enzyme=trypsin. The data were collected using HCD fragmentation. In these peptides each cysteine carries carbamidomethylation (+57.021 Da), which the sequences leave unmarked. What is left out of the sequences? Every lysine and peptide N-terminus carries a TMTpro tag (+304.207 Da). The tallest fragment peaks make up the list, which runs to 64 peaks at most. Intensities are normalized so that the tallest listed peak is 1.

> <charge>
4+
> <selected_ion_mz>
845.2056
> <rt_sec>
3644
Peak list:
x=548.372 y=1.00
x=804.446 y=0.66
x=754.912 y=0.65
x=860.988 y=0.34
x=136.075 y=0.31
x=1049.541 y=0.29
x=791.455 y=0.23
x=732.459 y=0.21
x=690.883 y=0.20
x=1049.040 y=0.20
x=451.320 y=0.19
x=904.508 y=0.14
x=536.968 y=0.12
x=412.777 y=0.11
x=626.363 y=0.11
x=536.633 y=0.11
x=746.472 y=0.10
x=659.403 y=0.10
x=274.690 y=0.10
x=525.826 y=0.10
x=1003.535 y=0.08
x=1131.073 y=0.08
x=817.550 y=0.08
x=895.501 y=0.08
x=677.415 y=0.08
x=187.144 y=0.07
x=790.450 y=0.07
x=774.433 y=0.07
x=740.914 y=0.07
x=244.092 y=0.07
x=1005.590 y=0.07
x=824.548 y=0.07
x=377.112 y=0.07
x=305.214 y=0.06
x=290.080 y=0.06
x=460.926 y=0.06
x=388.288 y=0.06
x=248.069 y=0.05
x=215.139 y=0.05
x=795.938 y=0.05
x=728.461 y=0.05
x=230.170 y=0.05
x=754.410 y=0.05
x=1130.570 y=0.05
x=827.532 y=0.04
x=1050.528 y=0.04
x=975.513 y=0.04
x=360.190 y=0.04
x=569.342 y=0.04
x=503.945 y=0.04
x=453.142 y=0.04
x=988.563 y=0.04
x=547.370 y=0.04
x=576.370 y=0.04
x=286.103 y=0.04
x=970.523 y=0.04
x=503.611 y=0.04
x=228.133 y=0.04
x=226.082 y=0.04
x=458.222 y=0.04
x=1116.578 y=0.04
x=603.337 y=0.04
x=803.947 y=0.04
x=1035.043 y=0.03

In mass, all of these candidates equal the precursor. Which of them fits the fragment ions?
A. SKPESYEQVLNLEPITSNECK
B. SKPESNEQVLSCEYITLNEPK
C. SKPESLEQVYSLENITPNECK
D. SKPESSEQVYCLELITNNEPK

Which one? B, SKPESNEQVLSCEYITLNEPK.

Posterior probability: 99%
Peak annotations: 548.372 = y2, 804.446 = b9(2+), 754.912 = b8(2+), 860.988 = b10(2+), 136.075 = imm Y, 1049.541 = b13(2+)+i, 791.455 = y4, 690.883 = b7(2+), 1049.040 = b13(2+), 451.320 = y1, 904.508 = b11(2+), 412.777 = b2(2+), 626.363 = b6(2+), 659.403 = y3-18, 274.690 = y2(2+), 525.826 = b4(2+), 1131.073 = b14(2+)+i, 895.501 = b11-18(2+), 677.415 = y3, 187.144 = int(IT-28), 774.433 = y4-17, 244.092 = int(NE), 1005.590 = y6, 824.548 = b2, 377.112 = int(SCE), 305.214 = intact tag, 290.080 = int(CE), 248.069 = int(SC), 215.139 = int(IT), 795.938 = b9-17(2+), 1130.570 = b14(2+), 975.513 = b12-18(2+), 569.342 = b5(2+), 453.142 = int(CEY), 988.563 = y6-17, 228.133 = int(QV), 226.082 = int(NE-18), 458.222 = int(TLNE)